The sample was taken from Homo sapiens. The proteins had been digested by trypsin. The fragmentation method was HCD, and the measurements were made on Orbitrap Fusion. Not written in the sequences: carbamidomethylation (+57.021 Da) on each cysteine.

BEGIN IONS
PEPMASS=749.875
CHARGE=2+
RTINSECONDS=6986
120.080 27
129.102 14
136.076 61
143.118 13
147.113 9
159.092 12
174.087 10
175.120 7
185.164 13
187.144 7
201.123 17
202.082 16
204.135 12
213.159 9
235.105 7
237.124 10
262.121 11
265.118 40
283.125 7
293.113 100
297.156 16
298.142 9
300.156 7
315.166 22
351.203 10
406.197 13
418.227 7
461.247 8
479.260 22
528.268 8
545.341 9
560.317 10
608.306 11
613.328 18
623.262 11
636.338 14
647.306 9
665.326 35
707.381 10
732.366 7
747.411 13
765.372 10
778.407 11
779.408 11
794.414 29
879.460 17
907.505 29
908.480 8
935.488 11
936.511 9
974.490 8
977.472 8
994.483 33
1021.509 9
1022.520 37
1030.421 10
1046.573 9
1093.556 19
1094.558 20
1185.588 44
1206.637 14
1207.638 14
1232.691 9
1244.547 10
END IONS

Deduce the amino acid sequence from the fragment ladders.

The precursor at m/z 749.875 with charge 2+ has a neutral mass of 1497.735 Da.

y ladder, starting at 19.018 for water plus a proton, read from the C-terminus:
y1 147.113: +128.095 = K
y2 204.135: +57.022 = G
y3 351.203: +147.068 = F
y? 479.260: +128.057 = a mass that would fit Q, or A + G
y? 608.306: +129.046 = E
y? 665.326: +57.020 = G
y? 778.407: +113.081 = L/I
y? 879.460: +101.053 = T
y? 994.483: +115.023 = D
y? 1093.556: +99.073 = V
y? 1206.637: +113.081 = L/I
MH+ minus the last y ion: 292.11 = a mass that would fit E + Y

b ladder from the N-terminus, baseline proton = 1.007:
b2 293.113: +292.106 = a mass that would fit E + Y
b3 406.197: +113.084 = L/I

Reading, N- to C-terminus: <292.106>LVDTLGE<128.057>FGK (unresolved stretches are given as masses). L is written for L/I.

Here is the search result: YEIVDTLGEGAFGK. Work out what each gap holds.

292.106: YE, 292.106 by calculation
128.057: GA, 128.059 by calculation
Peptide mass: 1497.735 Da (calculated).

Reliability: confident
Peak labels:
| m/z | ion |
|---|---|
| 147.113 | y1 |
| 204.135 | y2 |
| 351.203 | y3 |
| 479.260 | y5 |
| 608.306 | y6 |
| 665.326 | y7 |
| 778.407 | y8 |
| 879.460 | y9 |
| 994.483 | y10 |
| 1093.556 | y11 |
| 1206.637 | y12 |
| 293.113 | b2 |
| 406.197 | b3 |
| 129.102 | y1-18 |
| 265.118 | a2 |
| 185.164 | int IV-28 |
| 213.159 | int IV |
| 300.156 | int LGE |
| 120.080 | imm(F) |
| 136.076 | imm(Y) |
| 779.408 | y8 M+1 |
| 1094.558 | y11 M+1 |
| 1207.638 | y12 M+1 |